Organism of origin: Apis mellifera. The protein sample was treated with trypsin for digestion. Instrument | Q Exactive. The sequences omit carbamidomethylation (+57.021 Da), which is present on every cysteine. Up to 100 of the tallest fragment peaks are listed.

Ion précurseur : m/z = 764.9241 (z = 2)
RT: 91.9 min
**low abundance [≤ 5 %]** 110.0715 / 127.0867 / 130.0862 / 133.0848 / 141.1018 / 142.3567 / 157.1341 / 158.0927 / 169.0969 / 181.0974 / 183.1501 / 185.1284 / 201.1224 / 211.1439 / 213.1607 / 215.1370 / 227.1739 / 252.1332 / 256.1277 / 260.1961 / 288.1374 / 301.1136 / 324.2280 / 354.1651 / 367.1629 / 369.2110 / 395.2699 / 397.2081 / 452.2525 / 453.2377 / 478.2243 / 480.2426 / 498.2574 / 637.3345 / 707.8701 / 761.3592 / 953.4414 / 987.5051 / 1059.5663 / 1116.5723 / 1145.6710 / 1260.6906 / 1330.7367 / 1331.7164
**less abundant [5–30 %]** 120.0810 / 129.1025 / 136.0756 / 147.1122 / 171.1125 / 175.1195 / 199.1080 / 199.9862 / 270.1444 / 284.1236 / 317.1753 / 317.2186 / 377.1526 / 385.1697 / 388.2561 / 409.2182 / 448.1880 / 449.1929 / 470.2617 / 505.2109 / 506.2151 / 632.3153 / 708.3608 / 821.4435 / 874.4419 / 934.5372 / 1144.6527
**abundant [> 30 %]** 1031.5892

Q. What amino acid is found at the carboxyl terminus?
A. R, that is, arginine.

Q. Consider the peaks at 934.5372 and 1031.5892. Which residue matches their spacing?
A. It works out to 97.0520, which fits proline (P) (residue mass 97.0528).

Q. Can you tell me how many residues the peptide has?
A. Peptide length = 14 residues.

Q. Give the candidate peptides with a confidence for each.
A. TPADLPLIAIDSFR
Certainty: 99%

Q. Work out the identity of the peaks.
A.
175.1195,y1
409.2182,y3
637.3345,y5
708.3608,y6
821.4435,y7
934.5372,y8
1031.5892,y9
1144.6527,y10
1330.7367,y12
199.1080,b2
270.1444,b3
385.1697,b4
498.2574,b5
158.0927,y1-NH3
181.0974,b2-H2O
252.1332,b3-H2O
367.1629,b4-H2O
480.2426,b5-H2O
171.1125,a2
470.2617,a5
141.1018,int. PA-CO
157.1341,int. IA-CO
169.0969,int. PA
183.1501,int. LP-CO
185.1284,int. IA
211.1439,int. LP
227.1739,int. LI
284.1236,int. PAD
324.2280,int. LPL
397.2081,int. PADL
120.0810,imm(F)

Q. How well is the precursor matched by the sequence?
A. Theoretical m/z = 764.9221, thus error = +2.6 ppm.

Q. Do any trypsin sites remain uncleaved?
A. It has none.

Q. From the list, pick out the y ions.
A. y1, y3, y5, y6, y7, y8, y9, y10 and y12.